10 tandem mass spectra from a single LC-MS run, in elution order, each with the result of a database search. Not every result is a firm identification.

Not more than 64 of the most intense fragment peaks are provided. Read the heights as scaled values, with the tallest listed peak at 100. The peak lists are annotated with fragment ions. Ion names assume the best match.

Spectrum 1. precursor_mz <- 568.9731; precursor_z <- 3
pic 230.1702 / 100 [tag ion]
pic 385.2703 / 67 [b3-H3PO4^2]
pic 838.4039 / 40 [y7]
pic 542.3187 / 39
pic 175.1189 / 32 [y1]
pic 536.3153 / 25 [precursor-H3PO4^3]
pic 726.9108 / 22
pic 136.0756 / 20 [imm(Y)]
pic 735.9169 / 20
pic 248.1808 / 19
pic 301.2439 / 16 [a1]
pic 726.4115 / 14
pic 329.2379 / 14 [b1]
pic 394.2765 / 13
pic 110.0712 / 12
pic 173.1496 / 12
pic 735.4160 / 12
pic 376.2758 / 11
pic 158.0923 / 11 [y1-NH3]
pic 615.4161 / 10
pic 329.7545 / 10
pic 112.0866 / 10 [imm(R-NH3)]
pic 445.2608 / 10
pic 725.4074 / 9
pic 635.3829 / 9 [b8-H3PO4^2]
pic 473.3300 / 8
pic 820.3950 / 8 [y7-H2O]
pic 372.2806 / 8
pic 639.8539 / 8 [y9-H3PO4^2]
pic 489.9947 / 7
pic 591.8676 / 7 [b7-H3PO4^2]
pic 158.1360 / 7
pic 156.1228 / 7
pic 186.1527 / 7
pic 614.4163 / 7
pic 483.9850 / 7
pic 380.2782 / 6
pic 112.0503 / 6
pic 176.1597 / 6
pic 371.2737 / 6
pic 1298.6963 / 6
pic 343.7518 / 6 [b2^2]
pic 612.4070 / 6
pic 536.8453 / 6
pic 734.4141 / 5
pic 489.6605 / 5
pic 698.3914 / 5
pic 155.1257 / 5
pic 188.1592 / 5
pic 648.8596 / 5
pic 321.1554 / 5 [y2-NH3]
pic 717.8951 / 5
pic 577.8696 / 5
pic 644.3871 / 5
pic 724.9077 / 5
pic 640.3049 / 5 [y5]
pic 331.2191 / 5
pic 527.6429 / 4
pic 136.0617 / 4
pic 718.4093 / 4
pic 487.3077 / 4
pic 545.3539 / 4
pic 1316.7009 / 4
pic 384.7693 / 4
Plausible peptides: {"(tmt)-VK(tmt)T(ph)PTSQSYR": 0.98}
PTMs: a TMT 6/10/11-plex tag on the N-terminus, a TMT 6/10/11-plex tag on K2 and phosphorylation on T3
Calculated mass: 1703.9013 Da
Mass error: -2.3 ppm
Intensity explained: 49%
Cleavages seen: 5 of 9
Species: Homo sapiens

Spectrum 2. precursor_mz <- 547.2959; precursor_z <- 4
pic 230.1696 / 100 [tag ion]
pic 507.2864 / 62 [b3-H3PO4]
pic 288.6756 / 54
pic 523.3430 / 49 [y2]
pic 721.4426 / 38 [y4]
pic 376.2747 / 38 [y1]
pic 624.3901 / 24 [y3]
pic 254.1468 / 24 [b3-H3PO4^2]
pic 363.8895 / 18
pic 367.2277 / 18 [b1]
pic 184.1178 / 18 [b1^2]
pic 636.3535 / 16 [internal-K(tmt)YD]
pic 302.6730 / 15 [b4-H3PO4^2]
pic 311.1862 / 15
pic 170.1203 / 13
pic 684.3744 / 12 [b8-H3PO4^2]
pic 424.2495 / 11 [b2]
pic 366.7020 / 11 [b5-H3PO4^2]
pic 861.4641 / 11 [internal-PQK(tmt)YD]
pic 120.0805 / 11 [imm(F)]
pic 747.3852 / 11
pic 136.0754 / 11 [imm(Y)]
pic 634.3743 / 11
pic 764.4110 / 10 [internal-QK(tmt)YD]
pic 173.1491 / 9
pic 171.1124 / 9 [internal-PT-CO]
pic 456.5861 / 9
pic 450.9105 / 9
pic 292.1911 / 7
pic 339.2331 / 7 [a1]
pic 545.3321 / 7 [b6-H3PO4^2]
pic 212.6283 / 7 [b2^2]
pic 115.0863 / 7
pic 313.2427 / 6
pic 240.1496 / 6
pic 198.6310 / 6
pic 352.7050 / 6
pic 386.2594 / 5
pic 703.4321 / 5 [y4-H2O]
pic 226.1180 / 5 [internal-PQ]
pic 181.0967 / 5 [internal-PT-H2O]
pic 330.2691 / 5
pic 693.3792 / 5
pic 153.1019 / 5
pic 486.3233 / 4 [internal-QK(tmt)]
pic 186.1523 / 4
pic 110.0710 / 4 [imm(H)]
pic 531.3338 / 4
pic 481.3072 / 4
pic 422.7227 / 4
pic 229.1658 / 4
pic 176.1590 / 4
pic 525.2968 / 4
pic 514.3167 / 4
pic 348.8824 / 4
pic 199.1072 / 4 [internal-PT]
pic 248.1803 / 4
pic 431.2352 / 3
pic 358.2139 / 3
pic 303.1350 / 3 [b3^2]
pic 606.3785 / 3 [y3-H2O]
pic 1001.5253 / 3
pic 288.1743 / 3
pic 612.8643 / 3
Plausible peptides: {"(tmt)-HGT(ph)PQK(tmt)YDPTFK(tmt)": 0.99}
PTMs: a TMT 6/10/11-plex tag on the N-terminus, phosphorylation on T3, a TMT 6/10/11-plex tag on K6 and a TMT 6/10/11-plex tag on K12
Calculated mass: 2185.1541 Da
Mass error: +0.2 ppm
Intensity explained: 68%
Cleavages seen: 7 of 11
Species: Homo sapiens

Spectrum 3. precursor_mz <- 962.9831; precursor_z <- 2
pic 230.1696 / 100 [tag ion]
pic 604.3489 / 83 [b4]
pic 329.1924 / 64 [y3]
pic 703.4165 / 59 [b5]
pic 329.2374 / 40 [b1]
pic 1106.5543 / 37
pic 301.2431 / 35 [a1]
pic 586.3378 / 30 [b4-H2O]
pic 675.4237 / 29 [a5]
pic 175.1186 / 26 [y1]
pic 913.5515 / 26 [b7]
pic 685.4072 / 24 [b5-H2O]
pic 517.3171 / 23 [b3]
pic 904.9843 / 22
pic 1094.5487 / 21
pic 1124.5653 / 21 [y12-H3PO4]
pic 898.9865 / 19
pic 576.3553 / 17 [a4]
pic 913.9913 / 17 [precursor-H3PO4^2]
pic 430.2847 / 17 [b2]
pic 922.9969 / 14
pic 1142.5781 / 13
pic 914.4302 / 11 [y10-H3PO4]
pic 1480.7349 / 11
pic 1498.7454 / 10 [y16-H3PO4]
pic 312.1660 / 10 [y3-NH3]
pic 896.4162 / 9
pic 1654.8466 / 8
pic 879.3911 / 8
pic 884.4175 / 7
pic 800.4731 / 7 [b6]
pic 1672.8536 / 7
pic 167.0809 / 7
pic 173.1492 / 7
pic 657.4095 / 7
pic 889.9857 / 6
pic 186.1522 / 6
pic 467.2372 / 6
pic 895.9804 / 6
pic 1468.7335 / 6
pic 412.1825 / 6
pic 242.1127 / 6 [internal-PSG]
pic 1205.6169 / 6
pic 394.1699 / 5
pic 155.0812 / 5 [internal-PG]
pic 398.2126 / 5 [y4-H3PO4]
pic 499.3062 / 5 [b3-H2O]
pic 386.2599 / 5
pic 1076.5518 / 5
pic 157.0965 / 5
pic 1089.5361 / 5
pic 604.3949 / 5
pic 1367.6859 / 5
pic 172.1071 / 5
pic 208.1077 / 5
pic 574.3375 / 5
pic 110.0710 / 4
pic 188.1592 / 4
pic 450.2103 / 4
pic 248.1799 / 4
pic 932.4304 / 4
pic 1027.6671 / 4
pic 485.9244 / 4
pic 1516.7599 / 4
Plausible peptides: {"(tmt)-VTSSVPLPSGSTSS(ph)PGR": 0.85}
PTMs: a TMT 6/10/11-plex tag on the N-terminus and phosphorylation on S14
Calculated mass: 1923.9506 Da
Mass error: +0.6 ppm
Intensity explained: 68%
Cleavages seen: 9 of 16
Species: Homo sapiens

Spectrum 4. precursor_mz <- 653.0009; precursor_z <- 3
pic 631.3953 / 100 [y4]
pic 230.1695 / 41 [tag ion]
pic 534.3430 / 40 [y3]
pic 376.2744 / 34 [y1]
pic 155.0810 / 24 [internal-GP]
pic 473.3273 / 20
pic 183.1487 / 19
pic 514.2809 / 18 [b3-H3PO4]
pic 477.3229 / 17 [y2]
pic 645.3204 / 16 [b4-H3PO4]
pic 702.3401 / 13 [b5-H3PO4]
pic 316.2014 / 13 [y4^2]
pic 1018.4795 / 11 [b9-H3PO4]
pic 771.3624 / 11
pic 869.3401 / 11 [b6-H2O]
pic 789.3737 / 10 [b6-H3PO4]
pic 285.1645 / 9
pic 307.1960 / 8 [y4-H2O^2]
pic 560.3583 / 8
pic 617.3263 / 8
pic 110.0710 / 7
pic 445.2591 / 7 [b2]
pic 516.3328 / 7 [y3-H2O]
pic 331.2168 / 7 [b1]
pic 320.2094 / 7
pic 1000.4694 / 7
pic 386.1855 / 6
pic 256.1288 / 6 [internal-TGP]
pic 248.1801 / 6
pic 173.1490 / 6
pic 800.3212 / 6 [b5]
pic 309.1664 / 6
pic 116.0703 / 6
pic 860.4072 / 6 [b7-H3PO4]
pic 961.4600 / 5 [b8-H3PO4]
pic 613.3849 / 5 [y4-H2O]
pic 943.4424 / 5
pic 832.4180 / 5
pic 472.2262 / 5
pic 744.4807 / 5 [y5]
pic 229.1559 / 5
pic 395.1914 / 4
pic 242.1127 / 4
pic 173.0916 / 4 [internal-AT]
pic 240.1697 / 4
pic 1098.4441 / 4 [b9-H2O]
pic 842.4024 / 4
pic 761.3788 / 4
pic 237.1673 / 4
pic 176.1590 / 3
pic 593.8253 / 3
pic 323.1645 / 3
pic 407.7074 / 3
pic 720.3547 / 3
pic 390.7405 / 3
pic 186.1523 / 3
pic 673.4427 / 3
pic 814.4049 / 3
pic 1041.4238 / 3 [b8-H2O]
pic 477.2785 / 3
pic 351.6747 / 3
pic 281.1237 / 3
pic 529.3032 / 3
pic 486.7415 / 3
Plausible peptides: {"(tmt)-TNS(ph)MGSATGPLPGTK(tmt)": 0.99}
PTMs: a TMT 6/10/11-plex tag on the N-terminus, phosphorylation on S3 and a TMT 6/10/11-plex tag on K15
Calculated mass: 1955.9793 Da
Mass error: +0.8 ppm
Intensity explained: 67%
Cleavages seen: 8 of 14
Species: Homo sapiens

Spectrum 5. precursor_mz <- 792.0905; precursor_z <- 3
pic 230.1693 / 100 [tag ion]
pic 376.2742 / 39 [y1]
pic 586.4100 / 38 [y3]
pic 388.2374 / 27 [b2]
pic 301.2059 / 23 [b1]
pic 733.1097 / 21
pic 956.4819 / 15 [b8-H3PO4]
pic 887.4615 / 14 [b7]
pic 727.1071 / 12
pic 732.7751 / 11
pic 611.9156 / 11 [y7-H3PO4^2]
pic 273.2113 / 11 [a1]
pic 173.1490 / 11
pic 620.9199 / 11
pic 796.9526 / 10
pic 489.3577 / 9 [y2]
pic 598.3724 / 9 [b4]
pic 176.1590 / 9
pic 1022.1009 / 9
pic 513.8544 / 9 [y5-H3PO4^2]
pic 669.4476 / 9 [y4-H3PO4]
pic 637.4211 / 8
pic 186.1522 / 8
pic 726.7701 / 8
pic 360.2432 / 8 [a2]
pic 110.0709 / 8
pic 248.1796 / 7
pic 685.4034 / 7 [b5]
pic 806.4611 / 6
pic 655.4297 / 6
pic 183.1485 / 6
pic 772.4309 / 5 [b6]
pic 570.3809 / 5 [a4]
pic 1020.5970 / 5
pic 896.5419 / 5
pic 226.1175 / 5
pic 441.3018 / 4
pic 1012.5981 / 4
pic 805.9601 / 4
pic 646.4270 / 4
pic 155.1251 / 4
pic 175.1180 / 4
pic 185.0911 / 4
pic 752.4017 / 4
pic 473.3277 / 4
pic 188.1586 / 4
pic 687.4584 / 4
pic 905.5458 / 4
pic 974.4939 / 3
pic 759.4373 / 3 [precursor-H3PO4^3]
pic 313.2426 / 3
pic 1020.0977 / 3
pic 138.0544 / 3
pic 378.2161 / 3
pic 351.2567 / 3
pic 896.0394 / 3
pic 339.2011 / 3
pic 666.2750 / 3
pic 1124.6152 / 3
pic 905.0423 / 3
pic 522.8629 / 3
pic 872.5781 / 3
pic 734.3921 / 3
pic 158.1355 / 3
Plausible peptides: {"(tmt)-ASPLSSDS(ph)PVK(tmt)T(ph)PIK(tmt)": 0.95}
PTMs: a TMT 6/10/11-plex tag on the N-terminus, phosphorylation on S8, a TMT 6/10/11-plex tag on K11, phosphorylation on T12 and a TMT 6/10/11-plex tag on K15
Calculated mass: 2373.2566 Da
Mass error: -2.9 ppm
Intensity explained: 57%
Cleavages seen: 9 of 14
Species: Homo sapiens

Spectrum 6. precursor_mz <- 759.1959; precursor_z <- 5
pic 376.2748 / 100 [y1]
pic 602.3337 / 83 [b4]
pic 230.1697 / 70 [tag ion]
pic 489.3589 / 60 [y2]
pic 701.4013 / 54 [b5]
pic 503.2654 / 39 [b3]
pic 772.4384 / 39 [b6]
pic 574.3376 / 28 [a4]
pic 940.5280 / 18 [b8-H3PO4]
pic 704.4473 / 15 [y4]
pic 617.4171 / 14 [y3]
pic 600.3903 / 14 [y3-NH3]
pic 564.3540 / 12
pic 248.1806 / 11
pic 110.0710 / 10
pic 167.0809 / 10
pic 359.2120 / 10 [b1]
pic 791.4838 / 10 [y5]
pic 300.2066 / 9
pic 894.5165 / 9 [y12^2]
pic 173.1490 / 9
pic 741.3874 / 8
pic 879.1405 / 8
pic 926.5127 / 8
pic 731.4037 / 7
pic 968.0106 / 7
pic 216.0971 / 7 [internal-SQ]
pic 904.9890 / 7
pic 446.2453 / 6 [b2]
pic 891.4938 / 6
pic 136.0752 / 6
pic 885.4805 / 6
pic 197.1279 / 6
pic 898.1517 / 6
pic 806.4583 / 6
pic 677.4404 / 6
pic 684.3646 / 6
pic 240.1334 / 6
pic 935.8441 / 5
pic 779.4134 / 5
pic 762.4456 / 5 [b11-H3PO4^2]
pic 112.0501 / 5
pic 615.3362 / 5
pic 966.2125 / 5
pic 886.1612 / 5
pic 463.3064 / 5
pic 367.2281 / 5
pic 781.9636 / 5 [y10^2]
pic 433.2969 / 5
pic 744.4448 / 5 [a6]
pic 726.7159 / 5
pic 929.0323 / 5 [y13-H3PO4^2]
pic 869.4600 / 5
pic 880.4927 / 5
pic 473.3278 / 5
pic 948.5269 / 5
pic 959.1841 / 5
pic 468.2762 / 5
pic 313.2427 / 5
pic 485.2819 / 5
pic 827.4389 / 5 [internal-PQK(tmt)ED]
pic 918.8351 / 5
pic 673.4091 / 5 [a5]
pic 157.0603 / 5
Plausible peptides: {"(tmt)-ESGVVAVS(ph)PEK(tmt)SES(ph)PQK(tmt)EDGLSSQLK(tmt)": 0.90, "(tmt)-ESGVVAVS(ph)PEK(tmt)S(ph)ESPQK(tmt)EDGLSSQLK(tmt)": 0.05}
PTMs: a TMT 6/10/11-plex tag on the N-terminus, phosphorylation on S8, a TMT 6/10/11-plex tag on K11, phosphorylation on S14, a TMT 6/10/11-plex tag on K17 and a TMT 6/10/11-plex tag on K26
Calculated mass: 3790.9454 Da
Mass error: -0.6 ppm
Intensity explained: 70%
Cleavages seen: 13 of 25
Species: Homo sapiens

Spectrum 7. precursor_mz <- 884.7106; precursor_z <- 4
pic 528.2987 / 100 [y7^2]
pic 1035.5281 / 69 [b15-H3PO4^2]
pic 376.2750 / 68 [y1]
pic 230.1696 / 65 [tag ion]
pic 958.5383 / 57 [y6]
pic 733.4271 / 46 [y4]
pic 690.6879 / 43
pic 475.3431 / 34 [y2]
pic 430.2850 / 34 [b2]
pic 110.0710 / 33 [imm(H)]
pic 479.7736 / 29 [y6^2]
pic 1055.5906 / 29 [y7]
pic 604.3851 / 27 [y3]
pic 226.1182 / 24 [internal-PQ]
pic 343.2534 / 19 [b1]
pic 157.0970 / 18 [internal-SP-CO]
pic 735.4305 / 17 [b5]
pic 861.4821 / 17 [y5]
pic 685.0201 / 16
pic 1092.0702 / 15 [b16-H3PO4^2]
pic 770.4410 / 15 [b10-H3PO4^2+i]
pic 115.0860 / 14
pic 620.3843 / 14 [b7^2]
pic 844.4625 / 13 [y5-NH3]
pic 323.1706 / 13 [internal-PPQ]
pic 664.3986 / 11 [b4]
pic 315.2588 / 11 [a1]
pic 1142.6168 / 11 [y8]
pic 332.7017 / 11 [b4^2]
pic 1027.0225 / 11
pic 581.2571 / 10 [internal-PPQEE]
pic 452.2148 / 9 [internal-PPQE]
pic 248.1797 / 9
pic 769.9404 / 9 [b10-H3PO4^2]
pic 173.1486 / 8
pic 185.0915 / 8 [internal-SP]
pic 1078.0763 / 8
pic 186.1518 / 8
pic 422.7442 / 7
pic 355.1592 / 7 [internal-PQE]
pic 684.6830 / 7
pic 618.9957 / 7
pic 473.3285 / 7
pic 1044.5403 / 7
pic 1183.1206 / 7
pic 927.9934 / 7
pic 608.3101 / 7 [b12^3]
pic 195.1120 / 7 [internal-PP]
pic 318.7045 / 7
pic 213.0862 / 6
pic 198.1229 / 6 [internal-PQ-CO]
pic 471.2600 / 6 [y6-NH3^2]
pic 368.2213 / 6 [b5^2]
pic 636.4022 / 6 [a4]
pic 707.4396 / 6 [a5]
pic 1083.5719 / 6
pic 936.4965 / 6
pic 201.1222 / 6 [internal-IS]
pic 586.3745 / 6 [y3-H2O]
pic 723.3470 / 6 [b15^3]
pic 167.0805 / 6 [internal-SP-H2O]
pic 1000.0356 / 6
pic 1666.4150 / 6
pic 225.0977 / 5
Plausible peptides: {"(tmt)-LSPHAFK(tmt)TES(ph)GEETDLISPPQEEVK(tmt)": 0.40, "(tmt)-LSPHAFK(tmt)T(ph)ESGEETDLISPPQEEVK(tmt)": 0.30, "(tmt)-LSPHAFK(tmt)TESGEET(ph)DLISPPQEEVK(tmt)": 0.25}
Species: Homo sapiens

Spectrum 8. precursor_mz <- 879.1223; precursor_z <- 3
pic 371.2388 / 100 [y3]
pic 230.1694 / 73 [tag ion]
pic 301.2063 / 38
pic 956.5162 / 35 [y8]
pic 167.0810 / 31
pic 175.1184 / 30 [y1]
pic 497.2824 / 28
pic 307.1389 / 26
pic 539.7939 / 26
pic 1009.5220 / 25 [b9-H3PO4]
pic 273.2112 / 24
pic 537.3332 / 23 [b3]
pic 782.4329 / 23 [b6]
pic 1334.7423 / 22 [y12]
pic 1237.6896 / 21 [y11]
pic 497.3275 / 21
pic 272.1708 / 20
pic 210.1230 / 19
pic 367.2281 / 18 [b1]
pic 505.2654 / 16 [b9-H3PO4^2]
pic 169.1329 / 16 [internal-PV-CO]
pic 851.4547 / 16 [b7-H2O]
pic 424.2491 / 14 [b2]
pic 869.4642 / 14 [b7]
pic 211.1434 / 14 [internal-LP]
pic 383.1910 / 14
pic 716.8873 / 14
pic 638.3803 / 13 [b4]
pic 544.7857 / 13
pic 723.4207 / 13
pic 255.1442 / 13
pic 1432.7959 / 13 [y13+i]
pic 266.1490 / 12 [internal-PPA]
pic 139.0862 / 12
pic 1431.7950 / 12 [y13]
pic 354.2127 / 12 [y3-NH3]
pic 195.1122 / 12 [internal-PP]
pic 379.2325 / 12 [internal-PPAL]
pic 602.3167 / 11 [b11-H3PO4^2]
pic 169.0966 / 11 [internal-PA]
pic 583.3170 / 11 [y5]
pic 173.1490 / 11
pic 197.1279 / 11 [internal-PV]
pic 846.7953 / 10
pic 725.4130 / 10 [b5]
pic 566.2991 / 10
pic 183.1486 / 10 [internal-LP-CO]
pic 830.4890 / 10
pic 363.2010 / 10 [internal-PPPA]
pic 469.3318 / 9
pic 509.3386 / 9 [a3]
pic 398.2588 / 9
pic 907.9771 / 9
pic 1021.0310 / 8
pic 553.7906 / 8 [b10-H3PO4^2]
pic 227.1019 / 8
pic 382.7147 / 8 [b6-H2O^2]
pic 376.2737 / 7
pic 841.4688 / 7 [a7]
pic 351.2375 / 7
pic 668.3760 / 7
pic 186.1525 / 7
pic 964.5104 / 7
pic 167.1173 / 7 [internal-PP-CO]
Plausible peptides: {"(tmt)-HGLTSGSAS(ph)PPPPALPLYPDPVR": 0.98}
PTMs: a TMT 6/10/11-plex tag on the N-terminus and phosphorylation on S9
Calculated mass: 2634.3410 Da
Mass error: +1.5 ppm
Intensity explained: 60%
Cleavages seen: 14 of 22
Species: Homo sapiens

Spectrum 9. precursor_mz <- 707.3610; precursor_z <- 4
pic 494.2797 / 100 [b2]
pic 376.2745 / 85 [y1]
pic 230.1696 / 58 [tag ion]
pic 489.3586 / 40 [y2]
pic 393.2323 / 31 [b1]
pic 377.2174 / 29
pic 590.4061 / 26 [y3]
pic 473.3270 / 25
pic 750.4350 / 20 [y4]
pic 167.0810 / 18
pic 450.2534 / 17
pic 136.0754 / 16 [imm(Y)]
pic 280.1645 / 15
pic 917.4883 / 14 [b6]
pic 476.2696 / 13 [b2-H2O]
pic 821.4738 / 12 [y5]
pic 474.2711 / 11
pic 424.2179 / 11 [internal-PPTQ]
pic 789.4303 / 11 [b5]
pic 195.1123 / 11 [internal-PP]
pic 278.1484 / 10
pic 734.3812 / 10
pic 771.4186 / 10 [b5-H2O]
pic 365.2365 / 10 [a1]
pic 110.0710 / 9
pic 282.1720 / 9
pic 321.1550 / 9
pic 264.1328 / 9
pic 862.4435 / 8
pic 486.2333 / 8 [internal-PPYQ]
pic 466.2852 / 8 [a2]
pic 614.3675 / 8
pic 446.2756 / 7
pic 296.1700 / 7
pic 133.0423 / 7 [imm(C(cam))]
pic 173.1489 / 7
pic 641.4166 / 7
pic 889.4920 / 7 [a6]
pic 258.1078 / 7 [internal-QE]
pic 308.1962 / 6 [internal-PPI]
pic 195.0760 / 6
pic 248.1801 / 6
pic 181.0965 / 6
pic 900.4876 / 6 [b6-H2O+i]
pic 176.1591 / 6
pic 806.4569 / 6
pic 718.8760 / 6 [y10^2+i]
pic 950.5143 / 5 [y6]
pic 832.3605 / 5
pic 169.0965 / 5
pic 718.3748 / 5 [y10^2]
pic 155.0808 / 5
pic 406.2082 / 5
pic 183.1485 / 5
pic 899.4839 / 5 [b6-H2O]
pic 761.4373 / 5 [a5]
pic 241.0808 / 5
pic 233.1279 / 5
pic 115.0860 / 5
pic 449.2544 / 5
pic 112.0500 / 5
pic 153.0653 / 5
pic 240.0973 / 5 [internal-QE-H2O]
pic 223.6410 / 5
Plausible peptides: {"(tmt)-YTPPTQPPIS(ph)PPYQEAC(cam)TLK(tmt)": 0.95}
PTMs: a TMT 6/10/11-plex tag on the N-terminus, phosphorylation on S10, carbamidomethylation on C17 and a TMT 6/10/11-plex tag on K20
Calculated mass: 2825.4117 Da
Mass error: +1.1 ppm
Intensity explained: 64%
Cleavages seen: 11 of 19
Species: Homo sapiens

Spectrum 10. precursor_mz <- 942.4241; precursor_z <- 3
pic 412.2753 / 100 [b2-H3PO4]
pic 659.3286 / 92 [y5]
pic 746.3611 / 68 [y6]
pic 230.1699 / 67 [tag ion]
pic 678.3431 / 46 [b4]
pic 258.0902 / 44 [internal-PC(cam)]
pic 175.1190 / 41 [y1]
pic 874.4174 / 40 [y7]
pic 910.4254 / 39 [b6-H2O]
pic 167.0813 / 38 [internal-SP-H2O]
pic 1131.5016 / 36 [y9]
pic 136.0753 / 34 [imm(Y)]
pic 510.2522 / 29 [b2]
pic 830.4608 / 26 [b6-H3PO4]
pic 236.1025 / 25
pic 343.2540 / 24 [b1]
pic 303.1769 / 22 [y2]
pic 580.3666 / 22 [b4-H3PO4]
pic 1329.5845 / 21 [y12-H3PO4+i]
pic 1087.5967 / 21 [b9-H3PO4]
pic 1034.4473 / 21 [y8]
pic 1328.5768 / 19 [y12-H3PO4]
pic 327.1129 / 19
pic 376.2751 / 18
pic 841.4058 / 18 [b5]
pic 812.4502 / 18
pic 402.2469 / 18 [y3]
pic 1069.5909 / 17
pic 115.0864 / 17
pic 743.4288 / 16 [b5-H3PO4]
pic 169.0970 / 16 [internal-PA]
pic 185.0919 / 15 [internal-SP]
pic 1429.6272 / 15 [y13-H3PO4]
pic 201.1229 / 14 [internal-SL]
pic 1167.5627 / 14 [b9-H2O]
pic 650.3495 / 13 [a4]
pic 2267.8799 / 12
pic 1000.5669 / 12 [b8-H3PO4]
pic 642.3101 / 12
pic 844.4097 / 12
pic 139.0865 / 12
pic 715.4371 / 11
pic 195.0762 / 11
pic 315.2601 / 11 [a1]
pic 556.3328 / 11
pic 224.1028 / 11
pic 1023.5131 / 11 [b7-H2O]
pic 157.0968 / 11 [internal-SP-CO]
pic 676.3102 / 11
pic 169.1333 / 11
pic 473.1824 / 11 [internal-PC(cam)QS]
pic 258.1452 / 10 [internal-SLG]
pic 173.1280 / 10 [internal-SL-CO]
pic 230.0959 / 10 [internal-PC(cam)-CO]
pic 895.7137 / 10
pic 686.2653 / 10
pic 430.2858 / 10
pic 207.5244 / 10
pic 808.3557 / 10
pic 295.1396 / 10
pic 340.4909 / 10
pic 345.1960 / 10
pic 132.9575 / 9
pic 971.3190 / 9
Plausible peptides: {"(tmt)-LS(ph)PAYSLGSLTGAS(ph)PC(cam)QSPC(cam)VQR": 0.98}
PTMs: a TMT 6/10/11-plex tag on the N-terminus, phosphorylation on S2, phosphorylation on S14, carbamidomethylation on C16 and carbamidomethylation on C20
Calculated mass: 2824.2529 Da
Mass error: -0.9 ppm
Intensity explained: 77%
Cleavages seen: 12 of 22
Species: Homo sapiens

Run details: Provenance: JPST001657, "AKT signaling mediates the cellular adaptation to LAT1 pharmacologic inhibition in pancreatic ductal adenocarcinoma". The sample comes from Homo sapiens. Cell lysates digested, labelled with tandem mass tags, phosphopeptides enriched by immobilized metal affinity chromatography (stepwise elution fractions); LC-MS/MS on a Q Exactive with MS2-based TMT quantitation. The enzyme used for digestion was trypsin. The instrument in this experiment was Q Exactive.